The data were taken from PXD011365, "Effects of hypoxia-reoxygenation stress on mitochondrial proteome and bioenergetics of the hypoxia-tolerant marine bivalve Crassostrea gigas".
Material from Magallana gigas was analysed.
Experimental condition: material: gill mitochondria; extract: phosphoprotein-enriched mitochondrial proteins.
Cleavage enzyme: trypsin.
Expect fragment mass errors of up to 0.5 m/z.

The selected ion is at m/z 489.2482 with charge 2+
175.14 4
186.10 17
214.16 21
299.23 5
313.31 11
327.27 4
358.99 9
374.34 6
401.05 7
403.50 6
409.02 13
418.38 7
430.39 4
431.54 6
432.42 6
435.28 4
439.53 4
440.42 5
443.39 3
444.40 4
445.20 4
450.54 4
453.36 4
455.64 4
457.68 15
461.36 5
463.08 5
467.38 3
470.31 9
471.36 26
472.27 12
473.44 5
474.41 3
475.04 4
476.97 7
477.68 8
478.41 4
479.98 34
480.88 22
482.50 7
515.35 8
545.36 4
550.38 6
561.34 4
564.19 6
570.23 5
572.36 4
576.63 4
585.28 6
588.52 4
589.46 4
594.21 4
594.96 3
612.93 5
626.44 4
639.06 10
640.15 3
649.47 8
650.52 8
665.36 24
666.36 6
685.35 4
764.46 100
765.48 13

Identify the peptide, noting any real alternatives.
NVVDMMLR (confidence 0.95)

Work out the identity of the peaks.
764.46 y6
479.98 parent-H2O++
665.36 y5
214.16 b2
186.10 a2
765.48 y6 isotope
313.31 b3
666.36 y5 isotope
550.38 y4
175.14 y1

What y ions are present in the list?
y1, y4, y5 and y6.

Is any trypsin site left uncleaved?
There are none.

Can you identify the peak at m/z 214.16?
Identity of m/z 214.16: b2 - the first 2 residues (NV), charge 1+.

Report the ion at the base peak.
For m/z 764.46, the assignment is y6: the last 6 residues (VDMMLR), charge 1+.